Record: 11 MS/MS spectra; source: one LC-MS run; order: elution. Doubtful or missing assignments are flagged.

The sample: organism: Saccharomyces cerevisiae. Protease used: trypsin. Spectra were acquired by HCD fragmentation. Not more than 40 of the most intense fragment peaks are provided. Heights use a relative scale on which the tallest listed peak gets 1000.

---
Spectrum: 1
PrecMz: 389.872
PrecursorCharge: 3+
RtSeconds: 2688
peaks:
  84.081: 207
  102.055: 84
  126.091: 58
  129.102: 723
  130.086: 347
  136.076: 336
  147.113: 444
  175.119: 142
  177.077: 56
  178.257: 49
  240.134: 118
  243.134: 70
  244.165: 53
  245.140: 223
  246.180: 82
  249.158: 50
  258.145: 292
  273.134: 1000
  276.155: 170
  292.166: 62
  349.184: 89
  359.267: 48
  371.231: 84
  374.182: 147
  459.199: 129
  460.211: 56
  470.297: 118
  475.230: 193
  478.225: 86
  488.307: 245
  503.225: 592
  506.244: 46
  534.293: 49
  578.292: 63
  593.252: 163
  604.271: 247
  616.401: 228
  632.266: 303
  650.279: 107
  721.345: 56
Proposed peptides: unidentified

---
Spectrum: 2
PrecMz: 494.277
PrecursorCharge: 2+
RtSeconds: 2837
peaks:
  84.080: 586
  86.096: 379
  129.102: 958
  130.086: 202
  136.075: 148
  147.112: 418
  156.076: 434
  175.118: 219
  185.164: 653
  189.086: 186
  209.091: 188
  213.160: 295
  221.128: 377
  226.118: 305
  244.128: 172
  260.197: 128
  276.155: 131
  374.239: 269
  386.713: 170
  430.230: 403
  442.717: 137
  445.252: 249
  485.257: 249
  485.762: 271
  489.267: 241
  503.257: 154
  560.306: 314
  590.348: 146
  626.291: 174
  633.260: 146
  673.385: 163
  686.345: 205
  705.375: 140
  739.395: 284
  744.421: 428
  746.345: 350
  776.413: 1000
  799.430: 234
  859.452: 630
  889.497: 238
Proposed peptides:
1. KDALAN(deam)NIK | good, 95%
Calculated mass: 986.5397 Da; Intensity explained: 47%; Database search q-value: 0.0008; Stretches of unproven order: none
Peak annotations:
imm K-17: 84.080
imm L/I: 86.096
y1-18: 129.102
y1-17: 130.086
y1: 147.112
b2-18: 226.118
b2: 244.128
y2: 260.197
y3: 374.239
y8^2: 430.230
prec-17^2: 485.762
y4: 489.267
y5: 560.306
y6: 673.385
y7: 744.421
y8: 859.452

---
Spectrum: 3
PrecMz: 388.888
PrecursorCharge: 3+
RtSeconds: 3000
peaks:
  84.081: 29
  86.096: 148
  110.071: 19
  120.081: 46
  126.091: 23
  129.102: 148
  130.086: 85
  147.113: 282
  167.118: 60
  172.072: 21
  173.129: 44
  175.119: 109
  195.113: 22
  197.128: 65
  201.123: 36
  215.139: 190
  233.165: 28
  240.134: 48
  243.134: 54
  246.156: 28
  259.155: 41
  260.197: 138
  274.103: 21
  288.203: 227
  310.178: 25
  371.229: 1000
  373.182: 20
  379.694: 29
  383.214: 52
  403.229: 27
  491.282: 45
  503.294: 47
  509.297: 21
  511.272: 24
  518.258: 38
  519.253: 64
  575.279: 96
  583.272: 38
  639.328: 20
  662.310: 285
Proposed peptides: none found

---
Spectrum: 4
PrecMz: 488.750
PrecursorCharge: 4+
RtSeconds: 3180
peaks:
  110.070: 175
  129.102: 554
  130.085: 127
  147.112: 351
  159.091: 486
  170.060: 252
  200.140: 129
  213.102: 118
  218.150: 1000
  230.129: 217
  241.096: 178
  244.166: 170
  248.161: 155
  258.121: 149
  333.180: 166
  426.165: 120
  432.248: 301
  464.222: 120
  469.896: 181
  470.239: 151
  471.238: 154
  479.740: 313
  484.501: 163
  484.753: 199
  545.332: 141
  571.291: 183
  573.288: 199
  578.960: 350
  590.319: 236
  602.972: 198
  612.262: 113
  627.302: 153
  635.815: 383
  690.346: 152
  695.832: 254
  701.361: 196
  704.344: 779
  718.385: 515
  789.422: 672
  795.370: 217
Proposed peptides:
1. KQEQDQIRN(deam)EHIVDAK | tentative, 60%
2. KQ(deam)EQDQIRNEHIVDAK | speculative, 10%
3. KQEQDQ(deam)IRNEHIVDAK | speculative, 10%
4. KQEQ(deam)DQIRNEHIVDAK | speculative, 10%
The peaks do not settle the modification site.
Peak annotations for the leading candidate:
imm H: 110.070
y1-18: 129.102
y1-17: 130.085
y1: 147.112
y2-18: 200.140
y2: 218.150
y3: 333.180
y4: 432.248
b11^3: 469.896
prec-17^4: 484.501
prec-17^4 isotope: 484.753
y5: 545.332
b9^2: 571.291
b14^3: 578.960
b5-17: 612.262
b10-17^2: 627.302
b10^2: 635.815
b11-17^2: 695.832
b11^2: 704.344

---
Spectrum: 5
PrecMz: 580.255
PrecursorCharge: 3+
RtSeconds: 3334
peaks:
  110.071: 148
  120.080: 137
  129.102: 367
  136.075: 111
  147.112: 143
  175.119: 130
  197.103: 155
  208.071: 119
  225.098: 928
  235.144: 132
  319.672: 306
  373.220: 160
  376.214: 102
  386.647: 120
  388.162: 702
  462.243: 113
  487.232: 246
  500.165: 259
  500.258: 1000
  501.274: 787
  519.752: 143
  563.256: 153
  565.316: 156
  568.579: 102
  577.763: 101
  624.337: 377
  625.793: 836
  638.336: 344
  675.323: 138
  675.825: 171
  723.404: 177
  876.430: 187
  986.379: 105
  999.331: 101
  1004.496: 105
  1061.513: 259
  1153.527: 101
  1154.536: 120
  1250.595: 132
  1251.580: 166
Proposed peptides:
1. FKNEDNDEVSDKFK with an aluminium ion in place of three protons (+23.958 Da); the site is not settled | tentative, 40%
Peak annotations:
imm F: 120.080
y1-18: 129.102
y1: 147.112
b6^2: 386.647
b8-17^2: 500.165
y5: 624.337
y6: 723.404
b8-17: 999.331

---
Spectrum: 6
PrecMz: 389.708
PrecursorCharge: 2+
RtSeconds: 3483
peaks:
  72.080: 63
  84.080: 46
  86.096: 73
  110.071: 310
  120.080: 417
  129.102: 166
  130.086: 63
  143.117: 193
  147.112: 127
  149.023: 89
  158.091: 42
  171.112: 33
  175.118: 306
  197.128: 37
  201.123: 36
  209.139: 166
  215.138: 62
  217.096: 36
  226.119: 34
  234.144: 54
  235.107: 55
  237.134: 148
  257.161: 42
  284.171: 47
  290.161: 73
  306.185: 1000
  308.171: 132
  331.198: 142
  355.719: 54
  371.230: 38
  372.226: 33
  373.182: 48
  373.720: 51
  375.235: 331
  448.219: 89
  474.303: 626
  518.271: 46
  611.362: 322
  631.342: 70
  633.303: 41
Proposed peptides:
1. FGKDPSK | fair, 65%
Peak annotations:
imm K-17: 84.080
imm F: 120.080
y1-18: 129.102
y1-17: 130.086
y1: 147.112
y2: 234.144
y3: 331.198
b4: 448.219
y6: 631.342

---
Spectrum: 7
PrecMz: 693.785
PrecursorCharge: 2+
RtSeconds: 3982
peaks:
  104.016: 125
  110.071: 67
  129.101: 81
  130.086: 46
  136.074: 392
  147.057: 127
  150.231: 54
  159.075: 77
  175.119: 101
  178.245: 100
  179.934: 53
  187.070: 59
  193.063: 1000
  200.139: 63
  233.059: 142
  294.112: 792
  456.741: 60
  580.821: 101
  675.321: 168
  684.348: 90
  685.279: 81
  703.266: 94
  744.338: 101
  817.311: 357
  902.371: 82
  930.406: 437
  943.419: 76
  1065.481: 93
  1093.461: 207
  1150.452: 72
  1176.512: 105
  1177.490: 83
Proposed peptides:
1. ADYESHNLYTC[+71.0371] | good, 85%
Peak annotations:
imm H: 110.071
imm Y: 136.074
a2: 159.075
b2: 187.070
y1: 193.063
y2: 294.112
prec-17^2: 685.279
b6: 703.266
b7: 817.311
b8: 930.406
b9: 1093.461
b10-18: 1176.512
b10-17: 1177.490

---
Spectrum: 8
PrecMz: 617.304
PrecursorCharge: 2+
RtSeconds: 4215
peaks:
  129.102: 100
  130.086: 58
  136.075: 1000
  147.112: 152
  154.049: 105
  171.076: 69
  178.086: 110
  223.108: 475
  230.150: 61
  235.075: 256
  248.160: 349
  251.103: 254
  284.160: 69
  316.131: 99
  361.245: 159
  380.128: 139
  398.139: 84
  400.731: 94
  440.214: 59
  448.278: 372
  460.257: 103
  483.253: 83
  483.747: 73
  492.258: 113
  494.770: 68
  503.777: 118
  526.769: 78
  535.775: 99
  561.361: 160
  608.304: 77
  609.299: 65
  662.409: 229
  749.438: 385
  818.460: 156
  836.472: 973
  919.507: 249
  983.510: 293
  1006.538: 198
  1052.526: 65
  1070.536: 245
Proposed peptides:
1. YSM(ox)SSTLSLTK | firm, 99%
Calculated mass: 1232.5959 Da; Intensity explained: 91%; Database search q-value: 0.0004; Termini: one end was not made by the enzyme; Stretches of unproven order: none
Peak annotations:
y1-18: 129.102
y1-17: 130.086
imm Y: 136.075
y1: 147.112
a2: 223.108
y2-18: 230.150
SM(ox) internal: 235.075
y2: 248.160
b2: 251.103
y3: 361.245
b3-18: 380.128
b3: 398.139
y4: 448.278
y9-64^2: 460.257
y9-18^2: 483.253
y9-17^2: 483.747
y9^2: 492.258
y10-64^2: 503.777
y10-18^2: 526.769
y10^2: 535.775
y5: 561.361
prec-18^2: 608.304
y6: 662.409
y7: 749.438
y8-18: 818.460
y8: 836.472
y9-64: 919.507
y9: 983.510
y10-64: 1006.538
y10-18: 1052.526
y10: 1070.536

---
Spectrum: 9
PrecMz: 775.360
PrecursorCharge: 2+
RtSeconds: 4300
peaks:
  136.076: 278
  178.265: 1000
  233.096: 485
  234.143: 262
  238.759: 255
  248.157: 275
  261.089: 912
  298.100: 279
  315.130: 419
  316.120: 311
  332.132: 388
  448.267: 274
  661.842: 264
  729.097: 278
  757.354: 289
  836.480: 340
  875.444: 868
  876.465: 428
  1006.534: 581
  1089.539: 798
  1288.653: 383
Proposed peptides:
1. MEAQDVVQDDALSK with an M+1 precursor | tentative, 60%
2. MEAQ(deam)DVVQDDALSK | speculative, 5%
The extra dalton could be deamidation or an isotope peak.
Peak annotations for the leading candidate:
a2: 233.096
y2: 234.143
b2: 261.089
AQD internal: 315.130
b3: 332.132
y8: 875.444
y10: 1089.539
y12: 1288.653

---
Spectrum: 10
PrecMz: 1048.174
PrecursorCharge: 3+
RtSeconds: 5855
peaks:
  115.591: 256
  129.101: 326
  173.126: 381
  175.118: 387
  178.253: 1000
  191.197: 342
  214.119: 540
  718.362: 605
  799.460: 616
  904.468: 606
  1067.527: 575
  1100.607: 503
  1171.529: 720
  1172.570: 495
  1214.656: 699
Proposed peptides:
1. SLPPTHPDYYPTTQELSFYSVAQDAVSK with an M+1 precursor | tentative, 60%
Peak annotations:
y1-18: 129.101
a2: 173.126
y7: 718.362
y9: 904.468
y10: 1067.527
b10: 1171.529

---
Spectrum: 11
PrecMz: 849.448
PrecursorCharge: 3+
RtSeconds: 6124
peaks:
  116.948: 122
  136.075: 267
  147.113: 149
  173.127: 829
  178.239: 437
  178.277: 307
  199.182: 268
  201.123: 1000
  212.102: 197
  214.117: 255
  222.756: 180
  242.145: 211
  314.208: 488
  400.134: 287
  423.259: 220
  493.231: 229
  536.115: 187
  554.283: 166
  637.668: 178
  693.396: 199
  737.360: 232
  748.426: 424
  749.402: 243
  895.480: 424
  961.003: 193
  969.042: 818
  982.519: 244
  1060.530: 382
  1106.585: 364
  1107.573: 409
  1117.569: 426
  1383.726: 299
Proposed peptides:
1. SIILSADVNHLYNPNFPEVYLK | good, 90%
Calculated mass: 2545.3217 Da; Intensity explained: 47%; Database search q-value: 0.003; Termini: one end was not made by the enzyme; Stretches of unproven order: S1-I2, S5-N13, P14-N15, P17-V19, Y20-L21
Peak annotations:
imm Y: 136.075
y1: 147.113
a2: 173.127
b2: 201.123
NP internal: 212.102
VN internal: 214.117
b3: 314.208
y3: 423.259
y6: 748.426
y7: 895.480
y18^2: 1060.530
y9: 1106.585